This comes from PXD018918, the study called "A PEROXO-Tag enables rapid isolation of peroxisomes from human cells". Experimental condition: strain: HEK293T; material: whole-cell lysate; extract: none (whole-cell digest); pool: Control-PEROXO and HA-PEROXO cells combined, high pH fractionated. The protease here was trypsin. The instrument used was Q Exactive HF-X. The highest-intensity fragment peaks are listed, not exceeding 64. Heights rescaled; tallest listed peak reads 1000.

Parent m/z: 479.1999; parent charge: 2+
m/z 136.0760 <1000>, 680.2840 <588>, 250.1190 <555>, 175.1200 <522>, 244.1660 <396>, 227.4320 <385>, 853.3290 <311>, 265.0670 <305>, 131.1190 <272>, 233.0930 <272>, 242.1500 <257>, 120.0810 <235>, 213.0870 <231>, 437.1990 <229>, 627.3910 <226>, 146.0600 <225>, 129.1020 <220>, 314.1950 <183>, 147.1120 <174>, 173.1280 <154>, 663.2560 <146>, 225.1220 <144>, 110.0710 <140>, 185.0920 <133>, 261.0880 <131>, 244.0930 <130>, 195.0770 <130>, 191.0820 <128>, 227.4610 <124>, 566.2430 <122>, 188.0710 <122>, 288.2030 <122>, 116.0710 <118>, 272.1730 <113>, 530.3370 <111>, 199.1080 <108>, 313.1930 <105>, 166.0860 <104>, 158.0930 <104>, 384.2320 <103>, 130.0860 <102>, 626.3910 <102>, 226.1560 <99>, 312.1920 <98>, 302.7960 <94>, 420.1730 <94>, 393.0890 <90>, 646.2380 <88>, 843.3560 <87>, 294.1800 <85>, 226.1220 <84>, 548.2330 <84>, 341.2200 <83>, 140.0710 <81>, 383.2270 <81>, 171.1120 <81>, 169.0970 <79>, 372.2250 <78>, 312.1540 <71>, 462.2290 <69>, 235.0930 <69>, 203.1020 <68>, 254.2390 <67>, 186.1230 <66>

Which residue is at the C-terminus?
Residue: arginine (R).

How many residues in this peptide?
Its length is 7 residues.

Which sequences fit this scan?
NYNEC[+45.9877]IR
Reliability: 99%
Other candidates: none close

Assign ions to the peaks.
immonium Y (136.0760); y1-17 (158.0930); y1 (175.1200); a2 (250.1190); b2-17 (261.0880); y2 (288.2030); int(NEC[+45.9877]) (393.0890); y3-17 (420.1730); y3 (437.1990); y4-18 (548.2330); y4 (566.2430); y5-17 (663.2560); y5 (680.2840); y6 (843.3560)

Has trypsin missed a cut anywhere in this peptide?
None present.

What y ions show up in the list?
y1, y2, y3, y4, y5 and y6.